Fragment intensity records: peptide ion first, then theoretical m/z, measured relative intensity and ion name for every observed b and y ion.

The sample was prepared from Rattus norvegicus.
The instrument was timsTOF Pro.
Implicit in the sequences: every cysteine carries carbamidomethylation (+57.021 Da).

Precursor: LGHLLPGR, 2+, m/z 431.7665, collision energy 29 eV
• 308.172 / 41% = b(3)
• 329.193 / 44% = y(3)
• 421.256 / 81% = b(4)
• 442.277 / 100% = y(4)
• 555.361 / 29% = y(5)
• 692.420 / 66% = y(6)
• 749.442 / 38% = y(7)

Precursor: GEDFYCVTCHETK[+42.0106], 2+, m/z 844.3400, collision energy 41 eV
• 290.171 / 49% = y(2)
• 302.098 / 36% = b(3)
• 419.214 / 33% = y(3)
• 449.167 / 52% = b(4)
• 556.273 / 62% = y(4)
• 612.230 / 27% = b(5)
• 716.303 / 60% = y(5)
• 772.261 / 60% = b(6)
• 817.351 / 80% = y(6)
• 871.329 / 6% = b(7)
• 916.419 / 100% = y(7)
• 972.377 / 29% = b(8)
• 1076.450 / 92% = y(8)
• 1132.407 / 28% = b(9)
• 1239.513 / 53% = y(9)
• 1386.582 / 26% = y(10)
• 1398.509 / 34% = b(11)

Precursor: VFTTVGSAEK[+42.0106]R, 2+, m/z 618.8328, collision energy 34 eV
• 247.144 / 14% = b(2)
• 345.224 / 18% = y(2)
• 348.192 / 14% = b(3)
• 449.239 / 9% = b(4)
• 474.267 / 19% = y(3)
• 545.304 / 17% = y(4)
• 548.308 / 10% = b(5)
• 605.329 / 10% = b(6)
• 632.336 / 34% = y(5)
• 689.358 / 100% = y(6)
• 692.361 / 10% = b(7)
• 763.398 / 5% = b(8)
• 788.426 / 37% = y(7)
• 889.474 / 17% = y(8)
• 990.521 / 38% = y(9)
• 1137.590 / 7% = y(10)

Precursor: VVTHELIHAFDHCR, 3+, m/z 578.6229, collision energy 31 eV
• 403.174 / 62% = y(6)^2
• 437.251 / 43% = b(4)
• 471.704 / 85% = y(7)^2
• 472.209 / 100% = y(3)
• 500.782 / 93% = b(9)^2
• 566.293 / 20% = b(5)
• 574.317 / 71% = b(10)^2
• 584.788 / 63% = y(9)^2
• 587.235 / 56% = y(4)
• 649.309 / 61% = y(10)^2
• 679.377 / 25% = b(6)
• 717.838 / 75% = y(11)^2
• 734.304 / 67% = y(5)
• 768.362 / 96% = y(12)^2
• 792.461 / 64% = b(7)
• 805.341 / 41% = y(6)
• 929.520 / 19% = b(8)
• 942.400 / 24% = y(7)
• 1055.484 / 63% = y(8)
• 1168.568 / 45% = y(9)
• 1297.611 / 32% = y(10)

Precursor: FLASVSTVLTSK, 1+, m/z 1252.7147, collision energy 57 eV
• 332.197 / 10% = b(3)
• 419.229 / 100% = b(4)
• 448.277 / 58% = y(4)
• 518.297 / 87% = b(5)
• 547.345 / 53% = y(5)
• 648.393 / 42% = y(6)
• 706.377 / 21% = b(7)
• 735.425 / 24% = y(7)
• 805.445 / 84% = b(8)
• 834.493 / 49% = y(8)
• 918.529 / 22% = b(9)
• 921.525 / 73% = y(9)

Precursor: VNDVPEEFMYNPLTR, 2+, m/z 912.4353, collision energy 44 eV
• 276.167 / 41% = y(2)
• 329.146 / 50% = b(3)
• 428.214 / 100% = b(4)
• 486.303 / 27% = y(4)
• 600.346 / 34% = y(5)
• 763.410 / 49% = y(6)
• 783.352 / 42% = b(7)
• 894.450 / 36% = y(7)
• 1041.519 / 27% = y(8)
• 1170.561 / 17% = y(9)
• 1299.604 / 6% = y(10)
• 1338.567 / 36% = b(11)
• 1396.657 / 51% = y(11)

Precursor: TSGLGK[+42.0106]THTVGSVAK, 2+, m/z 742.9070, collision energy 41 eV
• 218.150 / 39% = y(2)
• 246.108 / 30% = b(3)
• 317.218 / 70% = y(3)
• 359.193 / 39% = b(4)
• 404.250 / 48% = y(4)
• 416.214 / 49% = b(5)
• 461.272 / 65% = y(5)
• 560.340 / 27% = y(6)
• 586.320 / 62% = b(6)
• 661.388 / 59% = y(7)
• 687.367 / 25% = b(7)
• 798.447 / 74% = y(8)
• 824.426 / 56% = b(8)
• 899.495 / 100% = y(9)
• 925.474 / 44% = b(9)
• 1024.542 / 26% = b(10)
• 1069.600 / 36% = y(10)
• 1081.564 / 31% = b(11)
• 1126.621 / 28% = y(11)
• 1168.596 / 46% = b(12)
• 1239.706 / 11% = y(12)
• 1267.664 / 37% = b(13)
• 1296.727 / 6% = y(13)
• 1338.701 / 29% = b(14)
• 1383.759 / 20% = y(14)

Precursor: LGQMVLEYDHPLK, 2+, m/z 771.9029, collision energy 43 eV
• 299.171 / 86% = b(3)
• 357.250 / 71% = y(3)
• 494.309 / 100% = y(4)
• 771.407 / 51% = b(7)
• 772.399 / 94% = y(6)
• 901.441 / 31% = y(7)
• 1113.594 / 69% = y(9)
• 1186.556 / 53% = b(10)
• 1244.634 / 47% = y(10)